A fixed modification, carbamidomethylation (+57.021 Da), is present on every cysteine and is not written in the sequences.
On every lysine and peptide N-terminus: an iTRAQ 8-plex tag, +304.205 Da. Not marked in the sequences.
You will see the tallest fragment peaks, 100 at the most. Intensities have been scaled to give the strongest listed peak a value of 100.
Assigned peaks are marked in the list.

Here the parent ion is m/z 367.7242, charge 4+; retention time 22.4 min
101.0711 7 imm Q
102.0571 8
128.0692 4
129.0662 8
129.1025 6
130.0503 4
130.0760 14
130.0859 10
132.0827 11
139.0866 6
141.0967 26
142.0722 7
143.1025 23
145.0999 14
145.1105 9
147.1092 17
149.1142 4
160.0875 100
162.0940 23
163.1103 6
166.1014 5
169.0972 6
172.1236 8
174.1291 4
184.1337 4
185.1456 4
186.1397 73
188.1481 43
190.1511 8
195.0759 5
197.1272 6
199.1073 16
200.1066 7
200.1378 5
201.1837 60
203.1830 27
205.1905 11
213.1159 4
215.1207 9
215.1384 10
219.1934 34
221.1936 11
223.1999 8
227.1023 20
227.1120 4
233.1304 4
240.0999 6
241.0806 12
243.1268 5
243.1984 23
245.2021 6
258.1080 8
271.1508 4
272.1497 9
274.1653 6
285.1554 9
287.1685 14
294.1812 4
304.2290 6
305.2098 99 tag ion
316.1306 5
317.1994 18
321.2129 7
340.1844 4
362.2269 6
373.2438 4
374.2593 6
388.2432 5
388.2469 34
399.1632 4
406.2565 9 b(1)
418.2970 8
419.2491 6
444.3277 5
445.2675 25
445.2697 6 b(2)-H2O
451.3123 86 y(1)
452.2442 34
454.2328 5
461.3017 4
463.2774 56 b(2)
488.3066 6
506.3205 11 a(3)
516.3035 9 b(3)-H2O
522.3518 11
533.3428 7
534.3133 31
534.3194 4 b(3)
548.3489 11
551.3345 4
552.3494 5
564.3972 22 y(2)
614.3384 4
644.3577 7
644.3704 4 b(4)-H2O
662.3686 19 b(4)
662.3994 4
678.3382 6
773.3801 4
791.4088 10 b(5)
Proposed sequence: TGAQELLK
Confidence in the match: 90%
Also possible: none
Molecular formula: C51[13C]14H114N16[15N]2O19
Matched intensity: 24%
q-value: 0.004

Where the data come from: Biological source: Mus musculus. The proteins were cleaved with trypsin. Data acquired on TripleTOF 5600.